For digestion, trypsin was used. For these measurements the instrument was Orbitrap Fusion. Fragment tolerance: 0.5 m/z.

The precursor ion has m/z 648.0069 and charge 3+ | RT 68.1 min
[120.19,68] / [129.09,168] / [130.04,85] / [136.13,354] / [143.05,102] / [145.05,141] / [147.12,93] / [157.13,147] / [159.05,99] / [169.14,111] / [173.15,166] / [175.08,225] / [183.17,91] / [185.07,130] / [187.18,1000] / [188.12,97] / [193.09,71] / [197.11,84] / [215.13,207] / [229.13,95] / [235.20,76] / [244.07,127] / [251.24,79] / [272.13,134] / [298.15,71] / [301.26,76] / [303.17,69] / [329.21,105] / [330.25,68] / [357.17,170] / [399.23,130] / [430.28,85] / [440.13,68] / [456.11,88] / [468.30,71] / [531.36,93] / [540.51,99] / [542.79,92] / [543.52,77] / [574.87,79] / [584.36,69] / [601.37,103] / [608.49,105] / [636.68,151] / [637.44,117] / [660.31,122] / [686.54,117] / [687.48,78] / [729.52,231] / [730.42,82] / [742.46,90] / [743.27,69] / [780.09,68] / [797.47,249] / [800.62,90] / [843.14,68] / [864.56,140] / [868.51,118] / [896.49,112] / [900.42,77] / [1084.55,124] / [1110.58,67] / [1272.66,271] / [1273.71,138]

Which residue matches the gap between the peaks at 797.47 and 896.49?
Between the peaks lies a gap of 99.02, matching valine (V), for which the residue mass is 99.07.

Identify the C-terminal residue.
The residue is arginine (R).

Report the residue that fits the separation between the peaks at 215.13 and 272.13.
The interval measures 57.00 and matches glycine (G), residue mass 57.02.

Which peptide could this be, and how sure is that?
TLGADLVGMSTVHETIAAR (high)

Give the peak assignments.
a_2 (187.18); y_12 (1272.66); y_7 (797.47); y_1 (175.08); b_2 (215.13); y_12²⁺ (636.68); y_1-H2O (157.13); y_17²⁺ (864.56); y_12 M+1 (1273.71); b_3 (272.13); y_7²⁺ (399.23); a_3 (244.07); y_10 (1084.55); y_6 (660.31); y_13²⁺ (686.54); y_8 (896.49); y_11²⁺ (608.49); y_3²⁺ (159.05); y_2-NH3 (229.13); y_5 (531.36); y_10²⁺ (542.79); y_15²⁺ (800.62); y_4 (430.28); b_2-H2O (197.11); b_5-H2O (440.13)

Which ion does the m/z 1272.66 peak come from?
m/z 1272.66 is labelled y_12, which refers to the last 12 residues (GMSTVHETIAAR), charge 1+.

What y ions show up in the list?
y1, y3, y4, y5, y6, y7, y8, y10, y11, y12, y13, y15 and y17.